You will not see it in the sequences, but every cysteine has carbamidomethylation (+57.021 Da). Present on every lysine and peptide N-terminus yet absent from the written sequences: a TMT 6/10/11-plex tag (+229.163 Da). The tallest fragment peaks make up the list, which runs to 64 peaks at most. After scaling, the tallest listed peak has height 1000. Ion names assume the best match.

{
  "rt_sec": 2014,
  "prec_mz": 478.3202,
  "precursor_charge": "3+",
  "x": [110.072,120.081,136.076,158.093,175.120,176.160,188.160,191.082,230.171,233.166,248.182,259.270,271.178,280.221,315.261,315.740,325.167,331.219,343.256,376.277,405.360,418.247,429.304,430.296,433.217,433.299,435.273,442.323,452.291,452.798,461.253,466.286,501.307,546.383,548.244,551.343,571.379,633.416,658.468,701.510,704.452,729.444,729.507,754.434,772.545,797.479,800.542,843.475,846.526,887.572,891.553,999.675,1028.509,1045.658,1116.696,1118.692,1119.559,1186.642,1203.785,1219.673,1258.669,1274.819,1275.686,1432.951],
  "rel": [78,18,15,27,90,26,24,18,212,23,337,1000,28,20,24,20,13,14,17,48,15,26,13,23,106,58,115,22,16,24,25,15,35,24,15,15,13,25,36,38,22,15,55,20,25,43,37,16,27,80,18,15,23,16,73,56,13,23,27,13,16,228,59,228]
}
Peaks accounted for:
  1432.951 precursor
  230.171 whole tag
  887.572 b5
  433.299 y2
  729.507 b3
  376.277 y1
  701.510 a3
  800.542 b4
  658.468 b2
  846.526 y7
  633.416 y4
  772.545 a4
  546.383 y3
  704.452 y5
Putative IDs: {"KAAASLGK": 0.90}
Chemical formula: C56[13C]12H120N13[15N]3O16 | Mass error: +0.4 ppm | Share of listed intensity explained: 24% | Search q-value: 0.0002 | From protein: Probable butyrate kinase (buk, P54532) | Organism: Bacillus subtilis

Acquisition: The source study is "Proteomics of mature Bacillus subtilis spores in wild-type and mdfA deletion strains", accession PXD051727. The analysed material came from Bacillus subtilis PY79. Experimental condition: strain: PY79; material: mature spores; extract: high pH reversed-phase peptide fraction; fraction: 7. The peptides come from proteins digested with trypsin. The instrument was Orbitrap Fusion.